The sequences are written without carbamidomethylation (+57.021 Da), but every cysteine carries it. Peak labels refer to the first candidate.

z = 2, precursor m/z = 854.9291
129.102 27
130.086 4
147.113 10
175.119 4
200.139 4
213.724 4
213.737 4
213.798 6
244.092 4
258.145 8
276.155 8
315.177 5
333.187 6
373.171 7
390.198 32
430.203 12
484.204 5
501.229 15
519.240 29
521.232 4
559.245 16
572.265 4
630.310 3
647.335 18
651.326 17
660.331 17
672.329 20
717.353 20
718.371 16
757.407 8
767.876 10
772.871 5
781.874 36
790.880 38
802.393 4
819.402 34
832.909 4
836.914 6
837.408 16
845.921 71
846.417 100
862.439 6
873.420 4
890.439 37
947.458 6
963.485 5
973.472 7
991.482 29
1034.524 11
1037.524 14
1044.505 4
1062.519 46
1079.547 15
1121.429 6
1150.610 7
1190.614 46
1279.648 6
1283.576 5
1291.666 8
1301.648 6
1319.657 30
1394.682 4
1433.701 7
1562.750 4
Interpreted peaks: 147.113 (y1); 276.155 (y2); 390.198 (y3); 519.240 (y4); 647.335 (y5); 718.371 (y6); 1037.524 (y9); 1150.610 (y10); 1279.648 (y11); 1394.682 (y12); 315.177 (b3); 430.203 (b4); 559.245 (b5); 672.329 (b6); 819.402 (b7); 890.439 (b8); 991.482 (b9); 1062.519 (b10); 1190.614 (b11); 1319.657 (b12); 660.331 (b12++); 1433.701 (b13); 717.353 (b13++); 1562.750 (b14); 781.874 (b14++); 129.102 (y1-H2O); 130.086 (y1-NH3); 258.145 (y2-H2O); 373.171 (y3-NH3); 501.229 (y4-H2O); 630.310 (y5-NH3); 802.393 (y7-NH3); 973.472 (b9-H2O); 1044.505 (b10-H2O); 1301.648 (b12-H2O); 651.326 (b12-H2O++); 772.871 (b14-H2O++); 862.439 (a8); 963.485 (a9); 1034.524 (a10); 1291.666 (a12); 845.921 (p-H2O++); 846.417 (p-NH3++); 200.139 (AK internal); 244.092 (EN internal)
Interpretation: ASRDEIFATAKENEK
Match probability: 99%
Theoretical neutral mass: 1707.8428 Da
Intensity explained: 84%
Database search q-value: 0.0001
Protein match: Myosin-11 (MYH11, P35749)
Protein's organism: Homo sapiens
Order not fixed by the main ion series: A1-R3

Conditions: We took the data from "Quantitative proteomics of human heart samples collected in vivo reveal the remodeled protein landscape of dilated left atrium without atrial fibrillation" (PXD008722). The sample material stems from Homo sapiens. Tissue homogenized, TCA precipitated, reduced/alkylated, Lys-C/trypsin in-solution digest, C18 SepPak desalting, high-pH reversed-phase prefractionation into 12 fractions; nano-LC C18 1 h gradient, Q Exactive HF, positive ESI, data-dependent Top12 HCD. The peptides come from proteins digested with trypsin. Which fragmentation method? HCD.